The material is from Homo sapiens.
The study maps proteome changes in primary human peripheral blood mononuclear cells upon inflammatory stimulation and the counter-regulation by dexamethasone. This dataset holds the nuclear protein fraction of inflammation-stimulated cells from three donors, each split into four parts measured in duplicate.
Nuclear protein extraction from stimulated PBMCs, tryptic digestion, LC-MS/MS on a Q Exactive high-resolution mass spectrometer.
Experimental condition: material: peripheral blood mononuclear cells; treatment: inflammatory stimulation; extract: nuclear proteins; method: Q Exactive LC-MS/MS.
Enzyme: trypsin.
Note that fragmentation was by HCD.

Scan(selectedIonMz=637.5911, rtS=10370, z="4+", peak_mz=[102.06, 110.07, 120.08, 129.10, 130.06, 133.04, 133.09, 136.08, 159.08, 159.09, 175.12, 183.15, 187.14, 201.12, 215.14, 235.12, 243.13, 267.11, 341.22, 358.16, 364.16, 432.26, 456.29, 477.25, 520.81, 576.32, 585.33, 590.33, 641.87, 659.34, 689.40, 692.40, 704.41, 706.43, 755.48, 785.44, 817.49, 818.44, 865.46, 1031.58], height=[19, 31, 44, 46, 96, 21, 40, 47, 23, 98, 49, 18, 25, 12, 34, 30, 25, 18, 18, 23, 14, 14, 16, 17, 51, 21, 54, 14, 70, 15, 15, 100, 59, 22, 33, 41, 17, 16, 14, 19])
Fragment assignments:
y1+ +R: 175.12
y4+ +GSL: 432.26
y7+ +PLL: 755.48
y8++ +R: 456.29
y9++ +E: 520.81
y10++ +E: 585.33
y11++ +L: 641.87
y12++ +T: 692.40
y13++ +W: 785.44
y14++ +C(cam): 865.46
b5+: 576.32
b6+ +I: 689.40
b7+ +E: 818.44
internal TL-CO: 187.14
internal SL: 201.12
internal TL: 215.14
internal PH: 235.12
internal EL: 243.13
internal HE: 267.11
internal PHE: 364.16
internal PHEL: 477.25
internal PHELI: 590.33
imm. E: 102.06
imm. H: 110.07
imm. C(cam): 133.04
imm. W: 159.09
Peptide call: VPHELIEC(cam)WTLEERPLLGSLR 0.99
Theoretical neutral mass: 2546.3315 Da
Mass error: +1.5 ppm
Explained intensity: 64%
Cleavages seen: 12 of 20
Protein match: BTB/POZ domain-containing protein KCTD18 (KCTD18, Q6PI47)
Species: Homo sapiens
Neutral mass: 2546.335 Da
Order taken from the database: V1-L5, P15-L17, G18-L20